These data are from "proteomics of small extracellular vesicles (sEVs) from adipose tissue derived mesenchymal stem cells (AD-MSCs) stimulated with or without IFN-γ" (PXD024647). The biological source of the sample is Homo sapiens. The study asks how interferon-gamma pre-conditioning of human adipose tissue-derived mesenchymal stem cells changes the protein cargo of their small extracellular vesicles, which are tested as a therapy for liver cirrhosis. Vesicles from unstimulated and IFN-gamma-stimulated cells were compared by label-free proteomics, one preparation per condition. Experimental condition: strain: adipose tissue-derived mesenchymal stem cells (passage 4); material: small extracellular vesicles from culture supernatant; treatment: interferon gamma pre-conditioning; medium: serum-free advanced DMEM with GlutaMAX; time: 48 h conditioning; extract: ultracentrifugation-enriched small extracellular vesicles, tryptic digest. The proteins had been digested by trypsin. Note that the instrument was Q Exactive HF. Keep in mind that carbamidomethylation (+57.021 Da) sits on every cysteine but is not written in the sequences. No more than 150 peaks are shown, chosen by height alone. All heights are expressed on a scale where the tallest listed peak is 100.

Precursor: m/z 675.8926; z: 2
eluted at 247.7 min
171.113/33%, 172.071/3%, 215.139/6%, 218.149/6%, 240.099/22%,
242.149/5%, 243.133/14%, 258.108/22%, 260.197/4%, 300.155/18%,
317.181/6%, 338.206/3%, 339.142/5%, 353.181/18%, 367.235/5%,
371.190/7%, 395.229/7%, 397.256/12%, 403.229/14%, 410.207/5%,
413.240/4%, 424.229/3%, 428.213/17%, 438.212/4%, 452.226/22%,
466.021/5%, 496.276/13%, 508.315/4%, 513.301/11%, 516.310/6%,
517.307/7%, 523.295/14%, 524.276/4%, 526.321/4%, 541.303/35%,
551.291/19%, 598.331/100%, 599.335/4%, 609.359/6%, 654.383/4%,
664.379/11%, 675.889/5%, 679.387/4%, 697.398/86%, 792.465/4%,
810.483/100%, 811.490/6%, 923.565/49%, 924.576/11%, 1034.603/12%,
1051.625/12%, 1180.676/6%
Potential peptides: {"GLEQLLVGGSHLK": 0.99}
Modified residues: none; Matched intensity: 83%; Bond coverage: 9 of 12; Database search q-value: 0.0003; From protein: Collagen alpha-1(VI) chain (COL6A1, P12109); Residues: 136-148; Residues whose order the peaks leave open: G1-L2, G9-S10, L12-K13
Annotation: 598.331 = y6 | 810.483 = b8 | 697.398 = y7 | 923.565 = y9 | 541.303 = b5 | 171.113 = b2 | 258.108 = int. EQ | 240.099 = int. EQ-18 | 353.181 = int. LEQ-18 | 300.155 = b3 | 428.213 = b4 | 523.295 = b5-18 | 243.133 = int. LE | 1034.603 = y10-17 | 1051.625 = y10 | 397.256 = y3 | 513.301 = a5 | 924.576 = y9 isotope | 371.190 = int. LEQ | 517.307 = y10-18^2 | 811.490 = b8 isotope | 1180.676 = y11 | 215.139 = int. LE-28 | 410.207 = b4-18 | 675.889 = precursor^2 | 242.149 = int. QL | 339.142 = int. GGSH | 679.387 = y7-18 | 654.383 = b6 | 599.335 = y6 isotope | 524.276 = b5-17 | 792.465 = b8-18 | 526.321 = y10^2 | 260.197 = y2